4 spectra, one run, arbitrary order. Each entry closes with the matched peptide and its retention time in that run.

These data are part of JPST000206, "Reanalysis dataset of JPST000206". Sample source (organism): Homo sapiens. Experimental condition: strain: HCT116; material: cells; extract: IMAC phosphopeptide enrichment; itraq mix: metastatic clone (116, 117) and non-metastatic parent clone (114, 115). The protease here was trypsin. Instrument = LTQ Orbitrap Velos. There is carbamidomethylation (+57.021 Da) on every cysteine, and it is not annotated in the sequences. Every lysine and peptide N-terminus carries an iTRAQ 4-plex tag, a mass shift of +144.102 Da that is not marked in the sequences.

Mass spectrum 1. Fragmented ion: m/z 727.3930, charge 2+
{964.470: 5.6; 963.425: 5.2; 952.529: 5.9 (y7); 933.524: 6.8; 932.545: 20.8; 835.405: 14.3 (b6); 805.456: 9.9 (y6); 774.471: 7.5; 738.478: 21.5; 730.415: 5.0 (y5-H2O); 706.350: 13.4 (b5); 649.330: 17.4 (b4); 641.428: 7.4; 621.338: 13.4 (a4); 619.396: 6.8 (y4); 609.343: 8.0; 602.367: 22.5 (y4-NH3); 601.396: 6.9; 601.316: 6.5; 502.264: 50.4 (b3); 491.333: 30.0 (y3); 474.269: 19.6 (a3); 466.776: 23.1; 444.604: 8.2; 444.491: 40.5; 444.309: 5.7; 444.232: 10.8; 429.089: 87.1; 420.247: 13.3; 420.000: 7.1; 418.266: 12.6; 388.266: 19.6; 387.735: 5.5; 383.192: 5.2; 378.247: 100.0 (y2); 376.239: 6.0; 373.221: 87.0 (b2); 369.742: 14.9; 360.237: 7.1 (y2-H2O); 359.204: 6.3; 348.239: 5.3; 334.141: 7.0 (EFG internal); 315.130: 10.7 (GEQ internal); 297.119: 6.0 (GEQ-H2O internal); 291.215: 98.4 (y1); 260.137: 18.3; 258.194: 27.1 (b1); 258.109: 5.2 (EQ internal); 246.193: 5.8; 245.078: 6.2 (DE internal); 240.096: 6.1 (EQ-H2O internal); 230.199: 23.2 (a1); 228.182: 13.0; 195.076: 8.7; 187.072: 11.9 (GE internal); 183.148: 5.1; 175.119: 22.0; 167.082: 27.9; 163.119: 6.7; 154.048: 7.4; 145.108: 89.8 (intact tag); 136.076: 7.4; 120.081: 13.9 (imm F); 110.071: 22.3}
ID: LDEFGEQLSK
Estimated confidence: near certain
Competing matches: none close
Eluted at 75.9 min

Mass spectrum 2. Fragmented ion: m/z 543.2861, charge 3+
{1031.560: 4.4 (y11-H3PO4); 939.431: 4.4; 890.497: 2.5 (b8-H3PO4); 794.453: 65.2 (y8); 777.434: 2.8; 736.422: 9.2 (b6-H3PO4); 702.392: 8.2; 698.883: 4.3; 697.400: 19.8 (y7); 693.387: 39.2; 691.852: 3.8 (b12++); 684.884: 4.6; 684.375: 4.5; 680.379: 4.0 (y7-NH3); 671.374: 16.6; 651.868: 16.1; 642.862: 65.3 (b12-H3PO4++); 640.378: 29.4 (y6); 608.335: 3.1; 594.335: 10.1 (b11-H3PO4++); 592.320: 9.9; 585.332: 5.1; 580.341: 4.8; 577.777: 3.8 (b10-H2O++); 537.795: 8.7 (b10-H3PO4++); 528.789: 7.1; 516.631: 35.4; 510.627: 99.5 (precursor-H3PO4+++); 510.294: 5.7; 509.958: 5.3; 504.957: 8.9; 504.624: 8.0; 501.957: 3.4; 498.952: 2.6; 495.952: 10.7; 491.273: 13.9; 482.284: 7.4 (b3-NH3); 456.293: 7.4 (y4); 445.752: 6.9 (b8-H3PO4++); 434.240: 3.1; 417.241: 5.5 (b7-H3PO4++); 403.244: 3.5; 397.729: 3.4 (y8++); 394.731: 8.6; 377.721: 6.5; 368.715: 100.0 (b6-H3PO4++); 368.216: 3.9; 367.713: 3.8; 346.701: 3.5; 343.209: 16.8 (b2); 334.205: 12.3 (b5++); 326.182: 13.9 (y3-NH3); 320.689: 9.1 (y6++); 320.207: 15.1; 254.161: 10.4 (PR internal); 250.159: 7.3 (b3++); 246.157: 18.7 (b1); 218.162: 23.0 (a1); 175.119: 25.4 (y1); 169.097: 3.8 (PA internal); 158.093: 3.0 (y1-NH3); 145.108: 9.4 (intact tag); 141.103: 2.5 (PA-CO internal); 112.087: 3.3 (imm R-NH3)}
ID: TPRPAS[+79.9663]PGPSLPAR
Estimated confidence: near certain
Competing matches: none close
Eluted at 36.3 min

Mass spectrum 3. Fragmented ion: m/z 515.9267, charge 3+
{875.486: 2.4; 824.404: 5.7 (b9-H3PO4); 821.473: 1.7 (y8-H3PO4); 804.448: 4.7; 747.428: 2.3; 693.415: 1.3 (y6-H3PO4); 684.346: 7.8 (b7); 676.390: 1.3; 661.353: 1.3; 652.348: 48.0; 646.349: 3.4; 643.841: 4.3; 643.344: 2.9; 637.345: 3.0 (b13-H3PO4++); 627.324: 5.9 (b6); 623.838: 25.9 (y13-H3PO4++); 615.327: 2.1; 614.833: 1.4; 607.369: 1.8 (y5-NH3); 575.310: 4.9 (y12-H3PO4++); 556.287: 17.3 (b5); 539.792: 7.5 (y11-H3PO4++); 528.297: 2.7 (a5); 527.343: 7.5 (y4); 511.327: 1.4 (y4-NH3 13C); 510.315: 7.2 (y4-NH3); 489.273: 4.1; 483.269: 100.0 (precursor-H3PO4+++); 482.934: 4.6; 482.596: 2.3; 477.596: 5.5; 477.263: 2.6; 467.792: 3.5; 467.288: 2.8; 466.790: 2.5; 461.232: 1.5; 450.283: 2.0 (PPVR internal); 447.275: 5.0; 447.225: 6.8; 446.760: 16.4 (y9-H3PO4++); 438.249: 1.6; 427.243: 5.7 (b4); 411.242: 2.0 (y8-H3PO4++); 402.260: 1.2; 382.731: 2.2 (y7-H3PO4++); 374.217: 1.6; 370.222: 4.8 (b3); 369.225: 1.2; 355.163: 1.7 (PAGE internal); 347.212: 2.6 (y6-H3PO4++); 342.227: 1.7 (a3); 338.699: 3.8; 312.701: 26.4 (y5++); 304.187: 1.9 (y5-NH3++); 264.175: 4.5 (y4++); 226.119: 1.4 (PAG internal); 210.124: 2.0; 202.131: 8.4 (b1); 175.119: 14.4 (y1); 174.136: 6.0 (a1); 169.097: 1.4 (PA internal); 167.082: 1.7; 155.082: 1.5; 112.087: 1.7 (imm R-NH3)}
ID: GPAGEAGAS[+79.9663]PPVRR
Estimated confidence: near certain
Competing matches: none close
Eluted at 19.3 min

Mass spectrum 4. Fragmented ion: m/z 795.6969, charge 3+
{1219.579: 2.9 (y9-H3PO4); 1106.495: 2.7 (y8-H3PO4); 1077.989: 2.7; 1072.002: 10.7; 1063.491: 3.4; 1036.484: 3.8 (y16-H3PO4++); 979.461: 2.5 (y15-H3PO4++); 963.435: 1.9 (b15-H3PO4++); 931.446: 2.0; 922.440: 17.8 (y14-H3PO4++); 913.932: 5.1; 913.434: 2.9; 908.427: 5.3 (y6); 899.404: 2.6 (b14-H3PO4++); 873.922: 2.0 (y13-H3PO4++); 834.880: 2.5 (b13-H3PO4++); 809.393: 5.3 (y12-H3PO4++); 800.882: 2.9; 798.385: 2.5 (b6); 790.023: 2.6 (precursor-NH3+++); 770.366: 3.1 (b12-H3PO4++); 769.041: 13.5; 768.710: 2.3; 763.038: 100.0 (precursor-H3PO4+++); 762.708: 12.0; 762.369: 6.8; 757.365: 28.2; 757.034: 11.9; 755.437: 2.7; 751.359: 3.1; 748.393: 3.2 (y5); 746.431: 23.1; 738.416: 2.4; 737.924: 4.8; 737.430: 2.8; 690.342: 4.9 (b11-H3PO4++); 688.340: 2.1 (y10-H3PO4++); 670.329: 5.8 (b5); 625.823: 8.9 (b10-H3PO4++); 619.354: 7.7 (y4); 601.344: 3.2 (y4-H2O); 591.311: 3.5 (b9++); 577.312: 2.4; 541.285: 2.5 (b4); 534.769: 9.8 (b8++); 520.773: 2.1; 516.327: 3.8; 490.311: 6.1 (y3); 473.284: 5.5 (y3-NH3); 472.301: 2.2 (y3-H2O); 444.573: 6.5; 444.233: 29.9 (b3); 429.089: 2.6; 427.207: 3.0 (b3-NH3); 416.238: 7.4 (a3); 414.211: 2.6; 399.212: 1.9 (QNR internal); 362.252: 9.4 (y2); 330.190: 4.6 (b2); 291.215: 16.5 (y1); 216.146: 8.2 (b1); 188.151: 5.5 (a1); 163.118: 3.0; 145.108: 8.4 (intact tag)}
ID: ANNPEQNRLS[+79.9663]ECEEQAK
Estimated confidence: near certain
Competing matches: none close
Eluted at 37.6 min